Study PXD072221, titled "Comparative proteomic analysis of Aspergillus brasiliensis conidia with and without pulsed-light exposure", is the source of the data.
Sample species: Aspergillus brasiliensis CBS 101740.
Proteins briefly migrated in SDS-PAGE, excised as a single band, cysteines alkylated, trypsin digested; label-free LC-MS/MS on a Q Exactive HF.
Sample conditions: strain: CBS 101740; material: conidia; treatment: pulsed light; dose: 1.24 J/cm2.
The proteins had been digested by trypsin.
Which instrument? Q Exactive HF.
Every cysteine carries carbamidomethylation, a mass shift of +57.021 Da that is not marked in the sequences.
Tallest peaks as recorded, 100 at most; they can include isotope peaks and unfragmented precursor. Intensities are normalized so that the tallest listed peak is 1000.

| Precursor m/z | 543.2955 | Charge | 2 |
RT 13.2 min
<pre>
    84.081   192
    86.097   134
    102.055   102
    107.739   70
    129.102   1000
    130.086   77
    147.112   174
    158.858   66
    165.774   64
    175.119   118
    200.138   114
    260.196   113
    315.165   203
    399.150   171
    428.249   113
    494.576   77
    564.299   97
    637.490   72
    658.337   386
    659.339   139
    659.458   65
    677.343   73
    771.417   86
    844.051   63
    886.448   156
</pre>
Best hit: AKDIPADDLK
Certainty: 99%
Elemental formula: C47H80N12O17 | Calculated mass: 1084.5764 Da | Precursor error: +0.0 ppm | Share of listed intensity explained: 78% | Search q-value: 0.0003 | Protein: Uncharacterized protein (ASPBRDRAFT_147034, A0A1L9UST2) | Taxon: Aspergillus brasiliensis | Residues whose order the peaks leave open: A1-K2, P5-D8
Peak annotations: 147.11 = y1, 260.20 = y2, 658.34 = y6, 771.42 = y7, 886.45 = y8, 200.14 = b2, 315.17 = b3, 428.25 = b4, 129.10 = y1-H2O, 130.09 = y1-NH3, 399.15 = int PADD, 84.08 = immonium K-NH3, 86.10 = immonium L/I, 659.34 = y6 M+1